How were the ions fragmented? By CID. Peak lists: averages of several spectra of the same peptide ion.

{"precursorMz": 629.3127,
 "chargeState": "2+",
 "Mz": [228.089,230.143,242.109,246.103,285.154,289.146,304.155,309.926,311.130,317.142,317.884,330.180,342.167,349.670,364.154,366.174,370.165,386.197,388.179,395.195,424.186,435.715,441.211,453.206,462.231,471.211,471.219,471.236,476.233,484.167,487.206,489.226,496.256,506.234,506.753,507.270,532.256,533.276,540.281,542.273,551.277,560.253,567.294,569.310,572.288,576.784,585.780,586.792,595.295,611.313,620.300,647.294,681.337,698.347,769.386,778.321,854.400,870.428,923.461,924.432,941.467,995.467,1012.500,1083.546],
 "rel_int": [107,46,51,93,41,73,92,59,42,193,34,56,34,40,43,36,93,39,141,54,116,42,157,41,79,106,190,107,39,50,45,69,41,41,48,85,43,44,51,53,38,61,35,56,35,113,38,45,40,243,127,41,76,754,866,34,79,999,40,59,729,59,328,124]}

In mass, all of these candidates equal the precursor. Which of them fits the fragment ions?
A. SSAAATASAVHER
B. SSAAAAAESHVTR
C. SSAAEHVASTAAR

Answer: A
Compare the matched b and y ions: 20 for A, 12 for B and 10 for C.

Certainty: 0.99
Peak labels:
228.089: b3-H2O
246.103: b3
289.146: a4
304.155: y2
317.142: b4
349.670: y6++
366.174: internal-VHE
370.165: b5-H2O
388.179: b5
395.195: internal-SAVH
424.186: y3-NH3
435.715: y8++
441.211: y3
462.231: y9-H2O++
471.219: b6-H2O
471.236: y9++
489.226: b6
506.753: y10++
532.256: a7
533.276: y11-H2O++
540.281: y4
542.273: y11++
560.253: b7
576.784: y12-H2O++
585.780: y12++
611.313: y5
620.300: precursor-H2O++
647.294: b8
681.337: y6-NH3
698.347: y6
769.386: y7
870.428: y8
923.461: y9-H2O
924.432: y9-NH3
941.467: y9
995.467: y10-NH3
1012.500: y10
1083.546: y11